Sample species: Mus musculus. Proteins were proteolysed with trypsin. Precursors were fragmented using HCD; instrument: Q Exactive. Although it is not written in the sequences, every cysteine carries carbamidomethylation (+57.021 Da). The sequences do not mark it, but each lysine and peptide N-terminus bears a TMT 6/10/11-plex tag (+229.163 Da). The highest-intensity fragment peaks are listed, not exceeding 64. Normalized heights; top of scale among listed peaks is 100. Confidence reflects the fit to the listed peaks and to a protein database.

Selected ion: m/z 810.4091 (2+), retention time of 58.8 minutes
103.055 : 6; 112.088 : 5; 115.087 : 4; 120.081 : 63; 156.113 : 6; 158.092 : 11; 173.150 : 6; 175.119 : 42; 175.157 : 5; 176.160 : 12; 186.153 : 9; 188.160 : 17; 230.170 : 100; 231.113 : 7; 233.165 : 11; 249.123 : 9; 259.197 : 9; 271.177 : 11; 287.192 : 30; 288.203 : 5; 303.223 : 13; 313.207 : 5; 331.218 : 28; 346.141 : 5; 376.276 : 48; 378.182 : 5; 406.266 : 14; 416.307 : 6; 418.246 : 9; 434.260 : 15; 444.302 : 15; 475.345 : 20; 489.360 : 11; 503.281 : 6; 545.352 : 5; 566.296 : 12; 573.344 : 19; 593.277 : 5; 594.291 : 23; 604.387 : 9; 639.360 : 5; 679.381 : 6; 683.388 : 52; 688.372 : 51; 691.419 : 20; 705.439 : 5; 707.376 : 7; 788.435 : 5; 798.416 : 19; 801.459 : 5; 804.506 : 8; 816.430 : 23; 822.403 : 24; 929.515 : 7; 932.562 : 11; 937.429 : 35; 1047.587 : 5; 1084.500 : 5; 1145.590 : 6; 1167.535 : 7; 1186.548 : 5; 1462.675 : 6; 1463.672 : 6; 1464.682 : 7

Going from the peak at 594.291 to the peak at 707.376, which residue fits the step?
Gap: 113.085 | Match: leucine or isoleucine (L/I) | Residue mass: 113.084

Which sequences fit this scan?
{"GFCIDDFTFLR": "near certain"}

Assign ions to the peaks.
Imm-R-NH3	112.088
Imm-F	120.081
y1-NH3	158.092
y1	175.119
cleaved tag	230.170
int. FT-H2O	231.113
int. FT	249.123
a1	259.197
y2-NH3	271.177
b1	287.192
y2	288.203
a2	406.266
y3-NH3	418.246
b2	434.260
a3	566.296
b3	594.291
a4	679.381
y5	683.388
b4	707.376
y6	798.416
b5	822.403
b6	937.429
b7	1084.500
b8-H2O	1167.535
y9	1186.548

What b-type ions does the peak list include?
b1, b2, b3, b4, b5, b6 and b7.

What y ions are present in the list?
y1, y2, y5, y6 and y9.

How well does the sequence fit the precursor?
Using the theoretical m/z of 810.4081, one obtains an error of +1.2 ppm.

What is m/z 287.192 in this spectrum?
Ion: b1. m/z: 287.192. Corresponds to the first residue (G), charge 1+.